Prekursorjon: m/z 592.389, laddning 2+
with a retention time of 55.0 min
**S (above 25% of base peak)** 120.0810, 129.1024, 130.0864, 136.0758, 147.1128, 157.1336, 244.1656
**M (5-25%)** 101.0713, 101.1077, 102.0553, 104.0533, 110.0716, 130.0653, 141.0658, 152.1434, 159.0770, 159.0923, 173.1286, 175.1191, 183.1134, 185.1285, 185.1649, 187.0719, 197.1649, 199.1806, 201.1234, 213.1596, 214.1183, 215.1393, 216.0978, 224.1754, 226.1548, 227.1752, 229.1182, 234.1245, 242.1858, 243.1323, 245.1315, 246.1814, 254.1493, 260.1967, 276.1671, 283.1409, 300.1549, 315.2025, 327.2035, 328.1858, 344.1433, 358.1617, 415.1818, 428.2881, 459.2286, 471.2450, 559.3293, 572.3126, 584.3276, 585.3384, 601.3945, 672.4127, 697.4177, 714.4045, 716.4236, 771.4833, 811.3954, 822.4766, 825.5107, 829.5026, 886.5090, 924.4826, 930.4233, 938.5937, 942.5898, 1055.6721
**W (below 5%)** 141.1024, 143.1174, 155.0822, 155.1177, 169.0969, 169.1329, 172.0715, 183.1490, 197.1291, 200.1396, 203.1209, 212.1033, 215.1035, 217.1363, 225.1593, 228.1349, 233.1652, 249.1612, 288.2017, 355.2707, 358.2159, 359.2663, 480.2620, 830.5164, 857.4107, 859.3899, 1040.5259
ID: KLLLDELIVK, almost certain
PTMs: none | Elemental formula: C56H102N12O15 | Calculated mass: 1182.7588 Da | Cleavages seen: 8 of 9 | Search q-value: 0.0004 | Precursor neutral mass: 1182.763 Da
Fragment annotation: 147.11 is y1 +K, 246.18 is y2 +V, 359.27 is y3 +I, 601.39 is y5 +EL, 716.42 is y6 +D, 829.50 is y7 +L, 942.59 is y8 +L, 1055.67 is y9 +L, 242.19 is b2 +KL, 355.27 is b3 +L, 825.51 is b7, 938.59 is b8 +I, 129.10 is y1-H2O, 130.09 is y1-NH3, 224.18 is b2-H2O, 225.16 is b2-NH3, 101.11 is a1, 102.06 is imm. E
Likely interfering peptide: ADLDVIMIAPK (2+, m/z 593.33): 187.07 is b2, 244.17 is y2, 300.15 is b3, 315.20 is y3, 415.18 is b4, 428.29 is y4, 559.33 is y5, 672.41 is y6, 771.48 is y7, 886.51 is y8

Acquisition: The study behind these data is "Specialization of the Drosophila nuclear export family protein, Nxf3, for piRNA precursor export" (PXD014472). Taxon: Drosophila melanogaster. Sample details: strain: w1118; material: ovary; genotype: wild type (control); time: 3-5 days old; treatment: Nxf3 immunoprecipitation; extract: anti-Nxf3 immunoprecipitate, on-bead trypsin digest. The peptides result from digestion with trypsin. Spectra were recorded on Q Exactive HF using HCD fragmentation.